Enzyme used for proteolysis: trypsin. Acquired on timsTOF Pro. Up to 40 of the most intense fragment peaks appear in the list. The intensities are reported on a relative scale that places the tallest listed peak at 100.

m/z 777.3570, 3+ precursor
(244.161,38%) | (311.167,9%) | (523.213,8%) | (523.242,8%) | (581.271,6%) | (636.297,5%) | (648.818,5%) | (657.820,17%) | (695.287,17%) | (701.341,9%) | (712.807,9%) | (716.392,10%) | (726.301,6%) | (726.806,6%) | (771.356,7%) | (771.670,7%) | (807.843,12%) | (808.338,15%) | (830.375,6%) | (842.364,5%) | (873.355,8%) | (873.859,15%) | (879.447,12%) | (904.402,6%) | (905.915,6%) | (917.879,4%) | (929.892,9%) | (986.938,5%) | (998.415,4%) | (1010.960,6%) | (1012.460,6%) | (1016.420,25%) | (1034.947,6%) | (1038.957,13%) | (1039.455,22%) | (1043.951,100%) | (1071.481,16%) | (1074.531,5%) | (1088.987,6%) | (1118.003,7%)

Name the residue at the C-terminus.
It is lysine (K).

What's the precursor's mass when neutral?
Multiplying (m/z − 1.00728) by 3 gives a neutral mass of 2329.049 Da.

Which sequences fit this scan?
PGVGPDGDFSSPGSGHYMLLDPK [0.99]

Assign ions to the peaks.
244.161: y2, 311.167: b4, 523.242: b6, 648.818: y12-H2O²⁺, 657.820: y12²⁺, 695.287: b8, 701.341: y13²⁺, 716.392: y6, 726.301: b16²⁺, 726.806: b16²⁺ isotope, 771.356: precursor-H2O³⁺, 771.670: precursor-NH3³⁺, 807.843: b17²⁺, 808.338: b17²⁺ isotope, 842.364: b9, 873.355: b18²⁺, 873.859: b18²⁺ isotope, 879.447: y7, 904.402: y17²⁺, 929.892: b19²⁺, 998.415: b11-H2O, 1016.420: b11, 1034.947: b21-H2O²⁺, 1038.957: y20²⁺, 1039.455: y20²⁺ isotope, 1043.951: b21²⁺

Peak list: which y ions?
y2, y6, y7, y12, y13, y17 and y20.